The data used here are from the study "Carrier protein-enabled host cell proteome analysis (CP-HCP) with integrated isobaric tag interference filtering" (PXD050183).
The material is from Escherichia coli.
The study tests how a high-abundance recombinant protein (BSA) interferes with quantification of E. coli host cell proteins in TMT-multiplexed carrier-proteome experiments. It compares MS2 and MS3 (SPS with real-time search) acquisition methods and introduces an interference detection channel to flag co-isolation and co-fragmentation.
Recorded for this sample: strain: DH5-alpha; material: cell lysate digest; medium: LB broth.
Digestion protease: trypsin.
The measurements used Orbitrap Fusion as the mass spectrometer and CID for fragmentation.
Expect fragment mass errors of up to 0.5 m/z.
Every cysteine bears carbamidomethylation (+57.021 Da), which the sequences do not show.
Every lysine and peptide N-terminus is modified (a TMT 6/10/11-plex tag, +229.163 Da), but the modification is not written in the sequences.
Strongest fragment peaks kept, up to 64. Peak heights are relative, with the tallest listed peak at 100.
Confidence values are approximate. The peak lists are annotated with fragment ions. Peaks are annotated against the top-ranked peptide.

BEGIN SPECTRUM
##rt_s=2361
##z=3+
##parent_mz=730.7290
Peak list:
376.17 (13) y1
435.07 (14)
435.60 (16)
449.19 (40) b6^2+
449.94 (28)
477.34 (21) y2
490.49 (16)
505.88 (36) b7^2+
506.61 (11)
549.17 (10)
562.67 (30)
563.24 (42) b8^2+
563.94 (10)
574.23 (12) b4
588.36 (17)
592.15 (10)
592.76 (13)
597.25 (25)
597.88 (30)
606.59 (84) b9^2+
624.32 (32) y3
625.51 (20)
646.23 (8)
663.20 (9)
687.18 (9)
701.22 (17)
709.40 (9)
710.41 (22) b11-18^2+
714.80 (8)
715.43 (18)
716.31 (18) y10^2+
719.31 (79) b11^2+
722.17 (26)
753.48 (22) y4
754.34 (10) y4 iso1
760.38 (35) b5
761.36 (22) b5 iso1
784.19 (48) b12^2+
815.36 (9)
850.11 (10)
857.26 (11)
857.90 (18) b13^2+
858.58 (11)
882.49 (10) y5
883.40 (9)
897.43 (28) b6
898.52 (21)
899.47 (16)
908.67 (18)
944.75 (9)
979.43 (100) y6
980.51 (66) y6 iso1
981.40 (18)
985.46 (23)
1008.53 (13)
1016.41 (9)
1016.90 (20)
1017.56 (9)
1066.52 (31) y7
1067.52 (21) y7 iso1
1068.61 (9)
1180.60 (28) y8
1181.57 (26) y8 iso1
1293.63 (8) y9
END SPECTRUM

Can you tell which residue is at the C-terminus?
That is lysine (K).

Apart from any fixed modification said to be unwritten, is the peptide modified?
No.

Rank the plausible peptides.
GVSTWHLNSPEEFTK
P(correct): 99%
Also possible: none